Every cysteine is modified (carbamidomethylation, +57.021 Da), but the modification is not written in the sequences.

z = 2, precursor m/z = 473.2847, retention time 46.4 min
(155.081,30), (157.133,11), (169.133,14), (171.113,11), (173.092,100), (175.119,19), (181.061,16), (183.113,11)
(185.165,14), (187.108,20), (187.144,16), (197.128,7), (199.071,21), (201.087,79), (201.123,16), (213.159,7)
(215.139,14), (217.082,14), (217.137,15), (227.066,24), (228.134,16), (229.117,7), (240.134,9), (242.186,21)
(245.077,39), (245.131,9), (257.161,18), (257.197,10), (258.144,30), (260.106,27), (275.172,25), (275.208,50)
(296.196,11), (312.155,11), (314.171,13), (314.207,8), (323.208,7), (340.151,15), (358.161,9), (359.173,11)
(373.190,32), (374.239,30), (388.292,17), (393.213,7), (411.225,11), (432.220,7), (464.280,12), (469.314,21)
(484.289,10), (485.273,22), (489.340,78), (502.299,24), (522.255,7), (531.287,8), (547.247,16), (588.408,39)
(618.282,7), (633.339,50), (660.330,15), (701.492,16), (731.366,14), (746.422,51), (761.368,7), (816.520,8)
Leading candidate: EDLVTLKK, probability 0.99
Modified residues: none; Elemental formula: C42H76N10O14; Theoretical neutral mass: 944.5542 Da; Matched intensity: 27%; Cleavages seen: 6 of 7; Protein match: Large ribosomal subunit protein uL29 (rpmC, Q5LW50); Protein's organism: Ruegeria pomeroyi
Explained peaks: 217.082 [a2], 227.066 [b2-H2O], 245.077 [b2], 257.197 [y2-H2O], 275.208 [y2], 296.196 [internal LVT-H2O], 314.207 [internal LVT], 340.151 [b3-H2O], 358.161 [b3], 388.292 [y3], 464.280 [precursor-H2O++], 489.340 [y4], 588.408 [y5], 701.492 [y6], 816.520 [y7]
Probably co-isolated: AELMQVQK, charge 2, m/z 473.76; its peaks: 201.087 [b2], 275.172 [y2], 314.171 [b3], 374.239 [y3], 502.299 [y4], 633.339 [y5], 746.422 [y6]

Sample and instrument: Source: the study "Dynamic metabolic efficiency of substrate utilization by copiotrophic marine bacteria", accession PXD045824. Species in the dataset: Alteromonas macleodii and Ruegeria pomeroyi DSS-3. enzyme=trypsin. MS used: Orbitrap Fusion.